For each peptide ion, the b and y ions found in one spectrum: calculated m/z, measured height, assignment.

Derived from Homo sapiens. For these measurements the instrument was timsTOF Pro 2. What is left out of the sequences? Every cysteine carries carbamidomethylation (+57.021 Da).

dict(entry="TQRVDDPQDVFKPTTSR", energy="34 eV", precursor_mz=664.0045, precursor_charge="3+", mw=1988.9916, data={1154.544: (211, "b10"), 1055.475: (89, "b9"), 1050.558: (236, "y9"), 935.531: (179, "y8"), 836.462: (431, "y7"), 812.390: (81, "b7"), 715.357: (81, "b12^2"), 715.337: (219, "b6"), 689.394: (342, "y6"), 651.310: (187, "b11^2"), 638.338: (748, "y11^2"), 600.310: (114, "b5"), 589.812: (463, "y10^2"), 561.299: (772, "y5"), 528.241: (431, "b9^2"), 525.783: (1000, "y9^2"), 470.728: (439, "b8^2"), 345.201: (415, "y6^2")})

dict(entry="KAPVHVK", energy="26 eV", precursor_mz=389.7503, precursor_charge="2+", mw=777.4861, data={650.398: (701, "y6"), 579.361: (675, "y5"), 482.309: (364, "y4"), 396.261: (545, "b4"), 383.240: (1000, "y3")})

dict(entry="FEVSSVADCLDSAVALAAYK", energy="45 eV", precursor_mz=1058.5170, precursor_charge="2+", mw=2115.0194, data={1480.662: (613, "b14"), 1467.715: (419, "y14"), 1281.651: (419, "y12"), 1121.620: (564, "y11"), 649.319: (355, "b6"), 636.372: (387, "y6"), 565.334: (161, "y5"), 452.250: (1000, "y4"), 381.213: (484, "y3")})

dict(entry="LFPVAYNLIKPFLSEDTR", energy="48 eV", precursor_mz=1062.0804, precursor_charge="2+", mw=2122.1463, data={1666.880: (314, "y14"), 1595.843: (371, "y13"), 1432.779: (571, "y12"), 1318.737: (286, "y11"), 1205.652: (314, "y10"), 1092.568: (800, "y9"), 1031.592: (314, "b9"), 964.473: (314, "y8"), 805.424: (943, "b7"), 691.381: (314, "b6"), 607.268: (1000, "y5")})

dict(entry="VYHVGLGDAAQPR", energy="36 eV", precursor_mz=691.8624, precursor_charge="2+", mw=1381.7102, data={1283.649: (322, "y12"), 1120.586: (196, "y11"), 983.527: (650, "y10"), 983.495: (77, "b10"), 912.457: (168, "b9"), 884.458: (1000, "y9"), 841.420: (70, "b8"), 827.437: (524, "y8"), 726.393: (161, "b7"), 714.353: (427, "y7"), 669.372: (252, "b6"), 657.331: (322, "y6"), 556.288: (343, "b5"), 542.305: (455, "y5"), 499.266: (98, "b4"), 471.267: (287, "y4"), 400.198: (895, "b3"), 272.172: (168, "y2")})

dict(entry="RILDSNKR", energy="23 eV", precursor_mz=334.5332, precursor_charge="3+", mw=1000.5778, data={619.316: (456, "y5"), 585.336: (1000, "b5"), 504.289: (772, "y4"), 498.303: (491, "b4"), 383.277: (386, "b3"), 303.214: (404, "y2"), 270.192: (825, "b2")})